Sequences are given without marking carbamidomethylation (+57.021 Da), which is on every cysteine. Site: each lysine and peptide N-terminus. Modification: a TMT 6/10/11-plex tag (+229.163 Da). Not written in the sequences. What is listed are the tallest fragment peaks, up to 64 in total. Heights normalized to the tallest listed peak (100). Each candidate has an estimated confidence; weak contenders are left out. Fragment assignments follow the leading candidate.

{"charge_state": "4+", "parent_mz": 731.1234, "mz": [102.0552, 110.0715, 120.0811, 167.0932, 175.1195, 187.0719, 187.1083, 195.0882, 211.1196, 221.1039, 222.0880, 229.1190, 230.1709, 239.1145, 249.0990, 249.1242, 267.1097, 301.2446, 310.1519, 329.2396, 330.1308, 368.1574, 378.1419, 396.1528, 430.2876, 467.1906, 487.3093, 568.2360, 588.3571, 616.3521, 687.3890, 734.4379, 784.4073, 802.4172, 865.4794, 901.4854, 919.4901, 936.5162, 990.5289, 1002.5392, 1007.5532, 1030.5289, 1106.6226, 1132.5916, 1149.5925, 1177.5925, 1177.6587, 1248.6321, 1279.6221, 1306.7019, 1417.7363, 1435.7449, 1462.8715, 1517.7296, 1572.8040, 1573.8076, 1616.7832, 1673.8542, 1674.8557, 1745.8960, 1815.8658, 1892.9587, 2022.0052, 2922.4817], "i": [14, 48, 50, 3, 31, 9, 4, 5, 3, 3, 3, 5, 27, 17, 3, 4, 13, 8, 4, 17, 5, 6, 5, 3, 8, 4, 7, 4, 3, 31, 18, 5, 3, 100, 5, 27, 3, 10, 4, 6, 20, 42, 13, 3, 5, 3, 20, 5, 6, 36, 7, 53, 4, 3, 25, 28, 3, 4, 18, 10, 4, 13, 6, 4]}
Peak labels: 102.06 is imm E | 110.07 is imm H | 120.08 is imm F | 175.12 is y(1) | 187.07 is internal GE | 211.12 is internal TH-CO | 221.10 is internal TH-H2O | 229.12 is internal VE | 230.17 is cleaved tag | 239.11 is internal TH | 249.10 is internal HE-H2O | 267.11 is internal HE | 301.24 is a(1) | 310.15 is internal ATH | 329.24 is b(1) | 330.13 is internal EEA | 368.16 is internal THE | 378.14 is internal HEE-H2O | 396.15 is internal HEE | 430.29 is b(2) | 467.19 is internal HEEA | 487.31 is b(3) | 588.36 is a(4) | 616.35 is b(4) | 687.39 is b(5) | 734.44 is y(4) | 784.41 is b(6)-H2O | 802.42 is b(6) | 865.48 is y(5) | 901.49 is b(7) | 919.49 is y(6)-NH3 | 936.52 is y(6) | 990.53 is y(7)-NH3 | 1002.54 is a(8) | 1007.55 is y(7) | 1030.53 is b(8) | 1106.62 is y(8) | 1177.59 is b(9) | 1177.66 is y(9) | 1248.63 is b(10) | 1306.70 is y(10) | 1417.74 is y(11)-H2O | 1435.74 is y(11) | 1572.80 is y(12) | 1573.81 is y(12) isotope | 1673.85 is y(13) | 1815.87 is b(15)
Putative peptide: VTGEADVEFATHEEAVAAMSKDR
ID confidence: very strong, 99%
Runners-up: none close
PTMs: only the fixed ones
Bonds covered: 20 of 22
Protein: Heterogeneous nuclear ribonucleoprotein F (HNRNPF, P52597)

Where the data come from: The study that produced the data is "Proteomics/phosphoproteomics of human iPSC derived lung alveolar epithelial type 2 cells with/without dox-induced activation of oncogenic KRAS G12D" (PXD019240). The sample is from Homo sapiens. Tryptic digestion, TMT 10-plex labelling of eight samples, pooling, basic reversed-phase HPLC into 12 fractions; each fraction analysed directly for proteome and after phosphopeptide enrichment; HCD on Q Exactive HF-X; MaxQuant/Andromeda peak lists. Sample conditions: strain: iPSC line with NKX2-1 GFP and SFTPC tdTomato reporters; material: iPSC-derived alveolar epithelial type 2 cells; genotype: doxycycline-inducible KRAS G12D in AAVS1; extract: whole proteome; tmt mix: doxycycline vs vehicle. Protease used: trypsin. Run on Q Exactive HF-X. Peaks come from MaxQuant's processed lists, in which most multiply charged fragments are given as 1+.